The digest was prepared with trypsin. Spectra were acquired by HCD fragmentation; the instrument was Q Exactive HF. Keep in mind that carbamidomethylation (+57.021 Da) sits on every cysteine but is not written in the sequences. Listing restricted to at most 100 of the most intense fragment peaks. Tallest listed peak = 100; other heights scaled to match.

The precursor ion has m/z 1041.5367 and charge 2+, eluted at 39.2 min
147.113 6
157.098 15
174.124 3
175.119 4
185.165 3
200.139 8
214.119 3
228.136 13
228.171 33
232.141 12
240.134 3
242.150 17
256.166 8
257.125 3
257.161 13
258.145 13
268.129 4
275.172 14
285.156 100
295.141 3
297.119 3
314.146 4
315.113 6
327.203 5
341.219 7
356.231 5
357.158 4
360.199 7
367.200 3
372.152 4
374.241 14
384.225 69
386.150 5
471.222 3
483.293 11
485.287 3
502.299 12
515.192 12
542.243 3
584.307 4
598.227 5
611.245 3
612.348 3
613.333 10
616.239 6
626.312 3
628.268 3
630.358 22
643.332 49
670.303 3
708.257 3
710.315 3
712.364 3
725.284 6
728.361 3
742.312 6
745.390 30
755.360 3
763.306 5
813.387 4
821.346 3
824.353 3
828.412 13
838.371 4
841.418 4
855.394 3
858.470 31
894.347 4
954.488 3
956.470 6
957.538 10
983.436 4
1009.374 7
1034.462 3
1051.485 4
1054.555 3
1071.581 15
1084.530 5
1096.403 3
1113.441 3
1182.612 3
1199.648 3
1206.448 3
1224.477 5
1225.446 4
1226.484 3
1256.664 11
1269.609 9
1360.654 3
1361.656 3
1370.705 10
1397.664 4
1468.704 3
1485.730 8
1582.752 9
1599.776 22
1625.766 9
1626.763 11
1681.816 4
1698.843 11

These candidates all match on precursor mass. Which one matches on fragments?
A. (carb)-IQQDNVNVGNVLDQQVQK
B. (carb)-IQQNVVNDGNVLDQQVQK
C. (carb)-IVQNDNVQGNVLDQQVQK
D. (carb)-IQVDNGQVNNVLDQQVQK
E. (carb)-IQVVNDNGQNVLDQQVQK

Candidate E, (carb)-IQVVNDNGQNVLDQQVQK. The matched b and y ions number 12 for A, 11 for B, 14 for C, 14 for D and 20 for E.

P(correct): 0.90
Fragment annotation:
147.113	y1
275.172	y2
374.241	y3
502.299	y4
630.358	y5
745.390	y6
858.470	y7
957.538	y8
1071.581	y9
1199.648	y10
1256.664	y11
1370.705	y12
1485.730	y13
1599.776	y14
1698.843	y15
157.098	b1
285.156	b2
384.225	b3
483.293	b4
712.364	b6
258.145	y2-NH3
613.333	y5-NH3
728.361	y6-NH3
1054.555	y9-NH3
1182.612	y10-NH3
1468.704	y13-NH3
1582.752	y14-NH3
1681.816	y15-NH3
841.418	y15-NH3++
954.488	y17-H2O++
268.129	b2-NH3
367.200	b3-NH3
257.161	a2
356.231	a3
200.139	int(QV-CO)
214.119	int(VN)
228.136	int(QV)
257.125	int(QQ)
327.203	int(QVV)
372.152	int(DQQ)
471.222	int(DQQV)